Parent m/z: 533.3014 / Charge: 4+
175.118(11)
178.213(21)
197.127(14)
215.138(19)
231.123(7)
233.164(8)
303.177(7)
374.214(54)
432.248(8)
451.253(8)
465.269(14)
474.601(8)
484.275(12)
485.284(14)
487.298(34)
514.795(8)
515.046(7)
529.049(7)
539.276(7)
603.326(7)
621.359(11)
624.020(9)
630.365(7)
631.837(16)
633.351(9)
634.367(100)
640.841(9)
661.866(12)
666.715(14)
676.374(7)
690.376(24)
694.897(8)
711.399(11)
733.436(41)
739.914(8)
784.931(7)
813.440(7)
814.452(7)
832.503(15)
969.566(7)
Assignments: 175.118 = y_1, 303.177 = y_2, 374.214 = y_3, 487.298 = y_4, 634.367 = y_5, 733.436 = y_6, 832.503 = y_7, 969.566 = y_8, 485.284 = y_8++, 621.359 = y_11++, 694.897 = y_12++, 640.841 = b_10-H2O++, 690.376 = b_11-H2O++, 739.914 = b_12-H2O++, 813.440 = b_13-H2O++, 215.138 = a_2, 529.049 = precursor-NH3++++
Possible peptides: {"ELEK(gg)KFSGKHVVFIAQR": "low", "ELEKK(gg)FSGKHVVFIAQR": "low"}
Positional isomers that this scan does not fully resolve.
Protein's organism: Homo sapiens

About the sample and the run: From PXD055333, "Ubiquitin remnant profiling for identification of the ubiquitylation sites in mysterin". Sample origin: Homo sapiens. Conditions of this sample: strain: HEK293T; material: cells; genotype: mysterin RING finger and ATPase mutant (H4014N/K2426A/K2775A) overexpression; extract: K-ε-GG ubiquitin remnant peptide enrichment. Protein digestion was performed with trypsin. Instrument = Orbitrap Fusion Lumos; fragmentation = HCD.